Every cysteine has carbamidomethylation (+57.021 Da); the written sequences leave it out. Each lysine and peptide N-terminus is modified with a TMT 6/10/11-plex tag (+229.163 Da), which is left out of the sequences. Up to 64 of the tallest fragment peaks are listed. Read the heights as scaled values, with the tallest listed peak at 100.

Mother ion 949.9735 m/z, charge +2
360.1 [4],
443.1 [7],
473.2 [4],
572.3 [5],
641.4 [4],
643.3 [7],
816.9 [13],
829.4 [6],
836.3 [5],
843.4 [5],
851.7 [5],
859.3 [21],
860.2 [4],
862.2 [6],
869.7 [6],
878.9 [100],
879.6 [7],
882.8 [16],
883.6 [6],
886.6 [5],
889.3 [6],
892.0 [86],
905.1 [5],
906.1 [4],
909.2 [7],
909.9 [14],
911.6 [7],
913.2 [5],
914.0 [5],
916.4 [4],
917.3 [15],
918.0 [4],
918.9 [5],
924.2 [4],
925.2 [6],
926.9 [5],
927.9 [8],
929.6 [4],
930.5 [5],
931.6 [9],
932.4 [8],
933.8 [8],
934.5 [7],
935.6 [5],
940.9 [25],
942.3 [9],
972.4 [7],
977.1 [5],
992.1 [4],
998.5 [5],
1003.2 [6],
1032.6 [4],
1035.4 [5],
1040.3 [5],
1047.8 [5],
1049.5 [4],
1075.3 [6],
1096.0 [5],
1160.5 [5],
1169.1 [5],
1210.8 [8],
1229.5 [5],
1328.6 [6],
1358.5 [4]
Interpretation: NVAETDLSTS[Phospho]VLGQR - 80% or NVAETDLS[Phospho]TSVLGQR - 10%
Too few site-determining ions to place the modification firmly.
Explained peaks, assuming the first:
940.9	parent-H2O^2
859.3	b6
942.3	y9-H3PO4
443.1	b2
972.4	b7
643.3	b4
1328.6	b11-H3PO4
829.4	y8-H3PO4
1040.3	y9
1160.5	b9
572.3	y5
1229.5	b10-H3PO4
473.2	y4
641.4	y6-H3PO4
360.1	y3
1358.5	y13-H3PO4
860.2	b6 isotope

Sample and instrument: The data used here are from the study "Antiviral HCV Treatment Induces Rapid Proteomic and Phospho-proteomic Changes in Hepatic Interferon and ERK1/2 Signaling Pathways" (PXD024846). Species: Homo sapiens. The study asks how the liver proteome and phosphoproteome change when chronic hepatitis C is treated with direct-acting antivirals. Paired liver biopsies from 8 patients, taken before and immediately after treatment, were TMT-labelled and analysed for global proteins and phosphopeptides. The experiment used Orbitrap Fusion as its mass spectrometer. The fragment scans are low resolution (about ±0.5 m/z).